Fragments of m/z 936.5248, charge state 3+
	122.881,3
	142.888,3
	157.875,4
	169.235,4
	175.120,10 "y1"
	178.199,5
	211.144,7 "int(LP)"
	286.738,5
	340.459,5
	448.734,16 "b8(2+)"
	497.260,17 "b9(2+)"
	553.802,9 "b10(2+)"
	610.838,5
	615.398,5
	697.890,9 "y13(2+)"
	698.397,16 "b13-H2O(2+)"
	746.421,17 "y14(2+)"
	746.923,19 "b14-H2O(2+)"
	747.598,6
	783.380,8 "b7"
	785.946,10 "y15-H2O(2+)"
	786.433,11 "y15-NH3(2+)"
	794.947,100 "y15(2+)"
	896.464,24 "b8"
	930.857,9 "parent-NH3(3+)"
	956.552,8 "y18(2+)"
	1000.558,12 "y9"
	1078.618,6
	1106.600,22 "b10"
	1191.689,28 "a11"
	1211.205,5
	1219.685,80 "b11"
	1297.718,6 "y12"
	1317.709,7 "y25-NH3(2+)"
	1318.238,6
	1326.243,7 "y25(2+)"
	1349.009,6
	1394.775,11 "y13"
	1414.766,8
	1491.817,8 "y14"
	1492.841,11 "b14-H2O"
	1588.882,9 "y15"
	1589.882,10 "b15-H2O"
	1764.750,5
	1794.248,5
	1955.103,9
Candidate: RNPNATELPLLPPPPSLPTIGAETRR
Confidence: probable, 90%
Lower-ranked matches: none close
Monoisotopic mass: 2806.5454 Da
Mass error: +2.6 ppm
Share of listed intensity explained: 84%
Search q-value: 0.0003
Protein match: Histone-lysine N-methyltransferase SETD5 (SETD5, Q9C0A6)
Protein positions: 416-441

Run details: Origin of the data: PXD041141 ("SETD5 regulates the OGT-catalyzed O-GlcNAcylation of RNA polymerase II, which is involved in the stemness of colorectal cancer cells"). Origin (species): Homo sapiens. Experimental condition: strain: HEK293T; material: cells, anti-FLAG immunoprecipitate (SETD5 gel band); genotype: Flag-SETD5 and OGT overexpression; treatment: Thiamet-G (OGA inhibitor); extract: anti-FLAG immunoprecipitation, in-gel tryptic digest. Proteins were subjected to digestion with trypsin. The peptide ions were fragmented by HCD; the mass spectrometer was Orbitrap Fusion Lumos.